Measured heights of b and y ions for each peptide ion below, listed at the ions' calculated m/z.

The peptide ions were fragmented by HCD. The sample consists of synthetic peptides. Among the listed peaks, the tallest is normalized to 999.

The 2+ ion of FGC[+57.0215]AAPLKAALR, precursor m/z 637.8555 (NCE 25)
* 175.119 89 y1
* 205.097 23 b2
* 365.128 157 b3
* 384.758 39 y7++
* 420.277 51 y8++
* 430.277 65 y4
* 436.165 84 b4
* 455.795 44 y9++
* 507.202 198 b5
* 535.811 277 y10++
* 558.372 43 y5
* 564.321 214 y11++
* 671.456 19 y6
* 768.509 999 y7
* 839.546 269 y8
* 845.434 21 b8
* 910.583 220 y9
* 916.471 20 b9
* 1070.614 26 y10
* 1100.592 44 b11
* 1127.635 21 y11

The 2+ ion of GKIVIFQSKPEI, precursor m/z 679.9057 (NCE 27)
* 132.102 13 y1
* 186.124 809 b2
* 299.208 602 b3
* 358.197 858 y3
* 398.276 701 b4
* 486.292 167 y4
* 511.360 572 b5
* 549.837 38 b10++
* 573.324 294 y5
* 614.358 199 b11++
* 651.395 41 y11++
* 658.429 218 b6
* 701.383 282 y6
* 786.487 193 b7
* 848.451 999 y7
* 873.519 125 b8
* 961.535 790 y8
* 1001.614 484 b9
* 1060.604 746 y9
* 1098.667 9 b10
* 1173.688 373 y10
* 1227.710 11 b11

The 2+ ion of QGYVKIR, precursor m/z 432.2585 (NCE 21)
* 175.119 353 y1
* 186.087 237 b2
* 258.187 57 y4++
* 288.203 390 y2
* 339.719 354 y5++
* 349.151 306 b3
* 368.229 363 y6++
* 416.298 999 y3
* 448.219 84 b4
* 515.366 591 y4
* 678.430 529 y5
* 689.398 56 b6
* 735.451 337 y6

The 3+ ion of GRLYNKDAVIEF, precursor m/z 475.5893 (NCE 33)
* 166.086 999 y1
* 214.130 54 b2
* 295.129 24 y2
* 327.214 31 b3
* 366.711 41 b6++
* 424.225 225 b7++
* 459.743 303 b8++
* 490.277 120 b4
* 507.281 13 y4
* 509.277 173 b9++
* 565.819 37 b10++
* 604.320 206 b5
* 630.341 20 b11++
* 732.415 160 b6
* 847.442 201 b7
* 918.479 83 b8
* 1017.548 44 b9

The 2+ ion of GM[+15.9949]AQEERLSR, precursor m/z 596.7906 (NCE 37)
* 175.119 999 y1
* 205.064 293 b2
* 262.151 256 y2
* 276.101 97 b3
* 330.693 565 y5++
* 375.235 426 y3
* 395.214 77 y6++
* 459.244 134 y7++
* 494.762 629 y8++
* 531.336 200 y4
* 660.379 133 y5
* 789.421 97 y6
* 917.480 30 y7
* 988.517 65 y8
* 1018.462 44 b9

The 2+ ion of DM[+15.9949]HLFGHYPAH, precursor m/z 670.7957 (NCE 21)
* 156.077 999 y1
* 324.167 700 y3
* 400.129 211 b3
* 487.230 179 y4
* 513.213 346 b4
* 539.765 595 y9++
* 593.261 110 b10++
* 613.282 674 y10++
* 660.281 163 b5
* 681.310 182 y6
* 828.379 415 y7
* 854.361 148 b7
* 941.463 156 y8
* 1017.425 388 b8
* 1078.522 96 y9
* 1185.515 438 b10

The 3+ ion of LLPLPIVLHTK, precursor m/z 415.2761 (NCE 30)
* 147.113 76 y1
* 227.175 326 b2
* 248.160 65 y2
* 324.228 50 b3
* 385.219 232 y3
* 404.258 999 y7++
* 460.800 58 y8++
* 498.303 159 y4
* 597.372 398 y5
* 710.456 157 y6
* 807.509 879 y7
* 920.593 56 y8

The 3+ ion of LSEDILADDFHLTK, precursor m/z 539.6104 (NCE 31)
* 147.113 261 y1
* 201.123 785 b2
* 248.160 148 y2
* 330.166 78 b3
* 361.245 146 y3
* 438.217 70 y7++
* 445.193 459 b4
* 473.735 252 y8++
* 498.303 91 y4
* 530.277 549 y9++
* 558.277 203 b5
* 644.333 129 y11++
* 645.372 192 y5
* 708.854 132 y12++
* 752.370 366 y13++
* 760.399 185 y6
* 875.426 503 y7
* 946.463 999 y8
* 1059.547 598 y9
* 1172.631 75 y10
* 1287.658 82 y11